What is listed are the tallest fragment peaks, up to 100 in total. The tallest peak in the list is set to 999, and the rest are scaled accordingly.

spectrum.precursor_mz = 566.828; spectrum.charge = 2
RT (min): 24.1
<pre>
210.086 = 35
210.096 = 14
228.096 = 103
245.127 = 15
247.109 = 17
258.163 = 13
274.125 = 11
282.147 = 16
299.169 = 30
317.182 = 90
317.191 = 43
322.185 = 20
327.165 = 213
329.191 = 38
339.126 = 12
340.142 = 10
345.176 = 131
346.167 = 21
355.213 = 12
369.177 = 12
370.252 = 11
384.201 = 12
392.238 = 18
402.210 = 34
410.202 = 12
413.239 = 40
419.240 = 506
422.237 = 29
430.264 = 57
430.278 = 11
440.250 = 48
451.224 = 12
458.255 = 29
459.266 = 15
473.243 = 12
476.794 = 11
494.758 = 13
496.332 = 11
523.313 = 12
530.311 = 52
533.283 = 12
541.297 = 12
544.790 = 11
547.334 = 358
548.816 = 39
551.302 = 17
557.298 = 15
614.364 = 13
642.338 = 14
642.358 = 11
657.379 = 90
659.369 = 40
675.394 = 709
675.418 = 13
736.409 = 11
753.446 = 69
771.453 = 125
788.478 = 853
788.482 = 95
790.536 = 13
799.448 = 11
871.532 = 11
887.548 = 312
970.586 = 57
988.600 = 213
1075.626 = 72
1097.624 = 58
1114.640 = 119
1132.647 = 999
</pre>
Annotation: b3-H2O (228.096), internal PF (245.127), a4 (317.182), y2 (322.185), b4-H2O (327.165), b4 (345.176), y3-NH3 (402.210), y3 (419.240), a5 (430.264), b5-H2O (440.250), b5 (458.255), y4-NH3 (530.311), y4 (547.334), y5 (675.394), y6-NH3 (771.453), y6 (788.478), y7 (887.548), y8-H2O (970.586), y8 (988.600), y9 (1075.626), precursor (1132.647)
First choice: GSTVLQKPFR
P(correct): 0.99
Modified residues: none
Explained intensity: 81%
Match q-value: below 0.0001
Protein: Single domain receiver protein MrrA (mrrA, A0A0H3CCE3)
Location: 97-106
Order not shown by the fragments: F9-R10

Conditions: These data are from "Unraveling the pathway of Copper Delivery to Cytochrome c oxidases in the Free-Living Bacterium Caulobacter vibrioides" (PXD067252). Sample source (organism): Caulobacter vibrioides NA1000. Experimental condition: strain: NA1000; material: whole cells. Digestion was done with trypsin. Spectra were acquired on timsTOF Pro.